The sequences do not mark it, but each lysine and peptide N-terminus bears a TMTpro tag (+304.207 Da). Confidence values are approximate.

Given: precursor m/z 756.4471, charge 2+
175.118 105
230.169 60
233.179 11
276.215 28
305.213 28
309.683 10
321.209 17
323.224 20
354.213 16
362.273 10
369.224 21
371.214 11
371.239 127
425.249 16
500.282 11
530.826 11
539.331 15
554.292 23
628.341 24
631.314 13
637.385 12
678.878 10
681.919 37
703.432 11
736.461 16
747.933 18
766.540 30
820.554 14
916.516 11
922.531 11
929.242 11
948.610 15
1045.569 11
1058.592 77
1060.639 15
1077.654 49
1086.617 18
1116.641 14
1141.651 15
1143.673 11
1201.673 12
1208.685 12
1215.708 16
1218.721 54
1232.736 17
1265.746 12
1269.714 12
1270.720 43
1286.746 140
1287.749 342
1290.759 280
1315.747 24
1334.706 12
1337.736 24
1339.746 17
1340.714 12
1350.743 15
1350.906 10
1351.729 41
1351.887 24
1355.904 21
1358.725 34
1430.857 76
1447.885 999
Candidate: M[+15.9949]KQEPVR
Confidence: fairly high, 90%
Other possibilities: nothing close
Modified residues: oxidation on M1
Formula: C53[13C]14H116N14[15N]4O18S
Calculated monoisotopic mass: 1510.8787 Da
Intensity explained: 14%
Bonds covered: 5 of 6
Residues whose order the peaks leave open: P5-V6
Ion assignments: y1 (175.118) | tag ion (305.213) | y3-NH3 (354.213) | y3 (371.239) | y4 (500.282) | y6++ (530.826) | y5 (628.341) | precursor-NH3++ (747.933) | b2-CH4SO (820.554) | b3-CH4SO (948.610) | y6 (1060.639) | b4-CH4SO (1077.654) | b4 (1141.651)

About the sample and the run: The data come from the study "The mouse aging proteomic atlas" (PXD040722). The sample was taken from Mus musculus. Experimental condition: strain: C57BL/6J; genotype: wild type; mixed in run: ages 6, 15, 24 and 30 months. Digest: trypsin. Instrument for these spectra: Orbitrap Fusion Lumos.